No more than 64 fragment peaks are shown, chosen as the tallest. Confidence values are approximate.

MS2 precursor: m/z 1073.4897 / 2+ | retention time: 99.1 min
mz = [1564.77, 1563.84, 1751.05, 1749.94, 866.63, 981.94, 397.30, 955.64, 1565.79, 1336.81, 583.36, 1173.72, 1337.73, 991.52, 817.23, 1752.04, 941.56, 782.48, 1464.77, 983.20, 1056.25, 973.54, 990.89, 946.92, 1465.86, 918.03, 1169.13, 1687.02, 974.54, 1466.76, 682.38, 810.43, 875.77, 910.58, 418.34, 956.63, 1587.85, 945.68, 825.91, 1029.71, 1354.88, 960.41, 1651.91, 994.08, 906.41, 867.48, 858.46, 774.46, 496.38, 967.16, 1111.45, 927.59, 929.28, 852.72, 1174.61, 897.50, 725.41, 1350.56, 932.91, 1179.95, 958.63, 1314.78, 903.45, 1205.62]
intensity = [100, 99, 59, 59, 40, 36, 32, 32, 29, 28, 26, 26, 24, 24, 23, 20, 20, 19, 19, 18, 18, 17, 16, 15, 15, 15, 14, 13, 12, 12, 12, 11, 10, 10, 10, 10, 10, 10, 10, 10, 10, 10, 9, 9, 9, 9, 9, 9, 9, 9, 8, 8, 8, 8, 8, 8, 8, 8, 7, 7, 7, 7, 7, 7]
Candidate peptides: {"NVVFVDM[Oxidation]GHSAYQVSVC[Carbamidomethyl]AF": "98%"}
Modifications: oxidation on M7 and carbamidomethylation on C17
Mass error: -0.5 ppm
Share of listed intensity explained: 56%
Bonds covered: 9 of 18
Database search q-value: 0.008
From protein: Heat shock 70 kDa protein 4 (Hspa4, Q61316)
Peptide ends: one end was not made by the enzyme
Peak identities: 1564.77 b14 iso1; 1563.84 b14; 1751.05 b16 iso1; 1749.94 b16; 866.63 b16-H2O 2+; 397.30 y3; 955.64 b17 2+; 1336.81 b12; 583.36 y5; 1173.72 b11; 1337.73 b12 iso1; 782.48 b14 2+; 1464.77 b13; 973.54 y8; 1465.86 b13 iso1; 974.54 y8 iso1; 682.38 y6; 810.43 y7; 1587.85 y14; 496.38 y4; 967.16 y17 2+; 1174.61 b11 iso1

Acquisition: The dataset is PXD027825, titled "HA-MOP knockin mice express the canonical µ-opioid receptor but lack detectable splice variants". Sample organism: Mus musculus. Conditions of this sample: material: brain HA immunoprecipitate, HA-MOP gel band; genotype: HA-MOP knock-in (HA-tagged Oprm1); treatment: saline; extract: anti-HA immunoprecipitation, in-gel tryptic digest. Enzymatic digestion was performed using trypsin. Fragmentation by CID; spectra measured on LTQ Orbitrap Velos. Fragment m/z values are accurate only to about 0.5.